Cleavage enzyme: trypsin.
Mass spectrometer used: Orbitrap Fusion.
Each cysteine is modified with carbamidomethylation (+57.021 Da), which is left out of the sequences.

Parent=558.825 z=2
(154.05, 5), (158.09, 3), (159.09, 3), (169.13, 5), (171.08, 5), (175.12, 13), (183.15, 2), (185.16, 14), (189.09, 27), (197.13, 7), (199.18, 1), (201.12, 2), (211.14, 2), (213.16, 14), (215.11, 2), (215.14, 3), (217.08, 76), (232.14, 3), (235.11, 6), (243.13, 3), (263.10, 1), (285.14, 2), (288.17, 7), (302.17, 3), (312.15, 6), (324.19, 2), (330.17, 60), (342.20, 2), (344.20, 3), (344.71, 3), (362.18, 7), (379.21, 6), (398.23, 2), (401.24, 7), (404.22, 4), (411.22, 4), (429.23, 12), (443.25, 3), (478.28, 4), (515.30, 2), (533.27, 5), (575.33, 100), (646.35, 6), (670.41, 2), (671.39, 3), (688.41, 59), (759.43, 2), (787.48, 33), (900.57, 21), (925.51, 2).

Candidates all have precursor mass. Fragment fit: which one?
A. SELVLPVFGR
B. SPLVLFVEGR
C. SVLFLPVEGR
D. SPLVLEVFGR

Answer: A, SELVLPVFGR. Looking at matched b and y ions, we get 14 for A, 3 for B, 3 for C and 5 for D.

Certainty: high
Ions assigned:
  158.09 y(1)-NH3
  169.13 PV-CO internal
  175.12 y(1)
  183.15 LP-CO internal
  185.16 LV-CO internal
  189.09 a(2)
  197.13 PV internal
  211.14 LP internal
  213.16 LV internal
  215.11 y(2)-NH3
  215.14 EL-CO internal
  217.08 b(2)
  232.14 y(2)
  243.13 EL internal
  288.17 y(5)^2+
  302.17 a(3)
  312.15 b(3)-H2O
  324.19 ELV-H2O internal
  330.17 b(3)
  342.20 ELV internal
  344.20 PVF internal
  344.71 y(6)^2+
  362.18 y(3)-NH3
  379.21 y(3)
  401.24 a(4)
  411.22 b(4)-H2O
  429.23 b(4)
  478.28 y(4)
  515.30 y(9)^2+
  575.33 y(5)
  671.39 y(6)-NH3
  688.41 y(6)
  787.48 y(7)
  900.57 y(8)